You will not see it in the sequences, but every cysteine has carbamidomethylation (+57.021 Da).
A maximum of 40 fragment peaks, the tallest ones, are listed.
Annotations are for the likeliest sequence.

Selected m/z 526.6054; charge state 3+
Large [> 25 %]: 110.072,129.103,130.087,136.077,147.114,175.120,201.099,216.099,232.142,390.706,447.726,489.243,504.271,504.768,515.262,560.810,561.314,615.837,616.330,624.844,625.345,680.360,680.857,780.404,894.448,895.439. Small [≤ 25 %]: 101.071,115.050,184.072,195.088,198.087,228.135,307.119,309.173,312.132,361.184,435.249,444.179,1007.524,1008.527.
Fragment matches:
imm. Q	101.071
b(2)+	115.050
imm. Y	136.077
y(1)+	175.120
b(3)-H2O+	184.072
internal-SQ-H2O	198.087
internal-SQ	216.099
internal-LN	228.135
y(2)+	232.142
y(5)++	309.173
b(4)-H2O+	312.132
y(3)+	361.184
y(6)++	390.706
y(7)++	447.726
y(4)+	489.243
y(8)++	504.271
y(9)++	560.810
y(9)++ isotope	561.314
y(10)-H2O++	615.837
y(10)-NH3++	616.330
y(10)++	624.844
y(10)++ isotope	625.345
y(11)-NH3++	680.360
y(11)-NH3++ isotope	680.857
y(6)+	780.404
y(7)+	894.448
y(8)+	1007.524
y(8)+ isotope	1008.527
Top candidate: GGSQQLLNYKQEGR (99%)
Formula: C66H108N22O23
Intensity explained: 70%
Bonds covered: 11 of 13
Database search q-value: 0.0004
Species: Homo sapiens
Precursor neutral mass: 1576.794 Da
Order not shown by the fragments: S3-Q4

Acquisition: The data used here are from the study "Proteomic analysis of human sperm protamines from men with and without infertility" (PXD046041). The sample was prepared from Homo sapiens. Recorded for this sample: material: sperm; extract: acid-extracted protamines, gel bands of protamine 1 and 2. The peptides result from digestion with trypsin. Instrument = Orbitrap Fusion Lumos.